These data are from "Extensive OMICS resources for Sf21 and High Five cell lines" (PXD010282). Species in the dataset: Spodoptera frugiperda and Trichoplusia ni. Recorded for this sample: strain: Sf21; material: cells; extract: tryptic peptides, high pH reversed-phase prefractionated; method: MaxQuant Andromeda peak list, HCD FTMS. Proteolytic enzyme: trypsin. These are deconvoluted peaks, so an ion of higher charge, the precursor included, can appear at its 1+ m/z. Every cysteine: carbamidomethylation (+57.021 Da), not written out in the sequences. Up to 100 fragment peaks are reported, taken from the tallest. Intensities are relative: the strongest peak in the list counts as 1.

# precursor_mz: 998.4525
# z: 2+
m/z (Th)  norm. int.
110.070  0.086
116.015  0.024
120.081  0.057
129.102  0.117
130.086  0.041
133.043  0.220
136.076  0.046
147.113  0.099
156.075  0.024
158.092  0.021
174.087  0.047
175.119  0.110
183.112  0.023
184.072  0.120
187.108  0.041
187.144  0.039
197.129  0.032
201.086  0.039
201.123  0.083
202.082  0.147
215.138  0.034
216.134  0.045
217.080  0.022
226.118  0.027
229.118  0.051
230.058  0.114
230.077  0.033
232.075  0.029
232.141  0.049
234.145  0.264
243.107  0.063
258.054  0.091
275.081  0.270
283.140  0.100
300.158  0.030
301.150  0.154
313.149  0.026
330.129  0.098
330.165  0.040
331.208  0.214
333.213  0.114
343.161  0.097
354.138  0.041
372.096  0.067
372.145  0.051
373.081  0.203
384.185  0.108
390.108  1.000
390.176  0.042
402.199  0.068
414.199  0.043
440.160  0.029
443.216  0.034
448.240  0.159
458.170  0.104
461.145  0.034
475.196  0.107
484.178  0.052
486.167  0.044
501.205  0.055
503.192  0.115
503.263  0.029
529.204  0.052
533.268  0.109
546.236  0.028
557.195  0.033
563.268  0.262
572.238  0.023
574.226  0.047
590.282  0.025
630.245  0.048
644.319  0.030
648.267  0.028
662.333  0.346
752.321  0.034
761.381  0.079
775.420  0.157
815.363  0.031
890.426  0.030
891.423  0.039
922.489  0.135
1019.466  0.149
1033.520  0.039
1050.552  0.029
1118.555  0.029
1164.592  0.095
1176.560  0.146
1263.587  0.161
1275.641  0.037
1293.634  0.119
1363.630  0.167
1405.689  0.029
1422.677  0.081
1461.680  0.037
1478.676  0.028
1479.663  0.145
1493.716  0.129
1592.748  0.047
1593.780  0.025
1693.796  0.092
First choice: CNDLAEENQFIVDDVSK
Confidence: 99%
Calculated monoisotopic mass: 1994.8891 Da | Precursor mass error: +0.7 ppm | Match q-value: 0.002 | Species: Spodoptera frugiperda | Observed mass: 1994.890 Da
Peaks accounted for: [(120.081, "imm F"), (129.102, "y1-H2O"), (130.086, "y1-NH3"), (133.043, "a1"), (147.113, "y1"), (187.108, "internal VS"), (201.086, "internal AE"), (201.123, "internal DL-CO"), (202.082, "internal ND-CO"), (216.134, "y2-H2O"), (229.118, "internal DL"), (230.077, "internal ND"), (234.145, "y2"), (243.107, "internal NQ"), (258.054, "b2-NH3"), (275.081, "b2"), (300.158, "internal DLA"), (330.129, "internal AEE"), (333.213, "y3"), (343.161, "internal NDL"), (372.096, "b3-H2O"), (373.081, "b3-NH3"), (390.108, "b3"), (390.176, "internal NQF"), (414.199, "internal NDLA"), (443.216, "internal LAEE"), (448.240, "y4"), (475.196, "a4"), (486.167, "b4-NH3"), (503.192, "b4"), (503.263, "internal NQFI"), (546.236, "y5-NH3"), (563.268, "y5"), (574.226, "b5"), (644.319, "y6-H2O"), (662.333, "y6"), (775.420, "y7"), (922.489, "y8"), (1033.520, "y9-NH3"), (1050.552, "y9"), (1164.592, "y10"), (1293.634, "y11"), (1422.677, "y12"), (1493.716, "y13")]